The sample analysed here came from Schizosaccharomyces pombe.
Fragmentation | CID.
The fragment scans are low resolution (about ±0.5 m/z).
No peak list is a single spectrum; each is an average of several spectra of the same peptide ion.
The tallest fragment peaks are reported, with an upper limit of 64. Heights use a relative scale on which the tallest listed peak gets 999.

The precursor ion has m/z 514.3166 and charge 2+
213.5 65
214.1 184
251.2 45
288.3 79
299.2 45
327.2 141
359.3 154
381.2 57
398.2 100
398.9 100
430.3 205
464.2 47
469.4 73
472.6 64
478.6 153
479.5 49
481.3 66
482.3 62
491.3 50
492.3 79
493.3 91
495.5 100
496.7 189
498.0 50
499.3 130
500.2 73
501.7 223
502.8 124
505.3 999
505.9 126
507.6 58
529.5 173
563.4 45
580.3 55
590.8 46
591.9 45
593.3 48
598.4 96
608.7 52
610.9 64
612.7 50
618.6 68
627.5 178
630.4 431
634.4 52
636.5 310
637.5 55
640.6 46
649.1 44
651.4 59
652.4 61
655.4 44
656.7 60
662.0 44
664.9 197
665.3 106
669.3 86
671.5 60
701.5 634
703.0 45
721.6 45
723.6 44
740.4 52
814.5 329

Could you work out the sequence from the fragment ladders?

The precursor's neutral mass is 1026.619 Da, given m/z 514.3166 and charge 2+.

Beginning at water plus a proton (19.018), read the y ions from the C-terminus:
y2 288.3: +269.3 = a mass that would fit L/I + R
y3 359.3: +71.0 = A
y4 430.3: +71.0 = A
y5 529.5: +99.2 = V
y6 630.4: +100.9 = T
y7 701.5: +71.1 = A
y8 814.5: +113.0 = L/I
Intact peptide (MH+) less the final y ion: 213.1 = a mass that would fit G + R, or N + V

b ions, from the N-terminus, starting at a proton (1.007):
b2 214.1: +213.1 = a mass that would fit G + R, or N + V
b3 327.2: +113.1 = L/I
b4 398.2: +71.0 = A
b5 499.3: +101.1 = T
b6 598.4: +99.1 = V
b7 669.3: +70.9 = A
b8 740.4: +71.1 = A
Delta mass, final b ion to full peptide (MH+ minus water): 269.2 = a mass that would fit L/I + R

What the steps support is <213.1>LATVAA<269.3>; they leave the rest open. Leu and Ile weigh the same, so both are written L.

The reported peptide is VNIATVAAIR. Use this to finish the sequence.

213.1 = VN (calculated 213.111)
269.3 = IR (calculated 269.185)
The whole peptide comes to 1026.619 Da, against 1026.619 measured.

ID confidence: 0.99
Peak labels: b2 (214.1); y2 (288.3); a3 (299.2); b3 (327.2); y3 (359.3); b4-NH3 (381.2); b4 (398.2); y8-H2O++ (398.9); y4 (430.3); b5-H2O (481.3); b5 (499.3); precursor-H2O++ (505.3); y5 (529.5); b6-H2O (580.3); b6 (598.4); y6 (630.4); b7-H2O (651.4); b7-NH3 (652.4); b7 (669.3); y7 (701.5); b8 (740.4); y8 (814.5)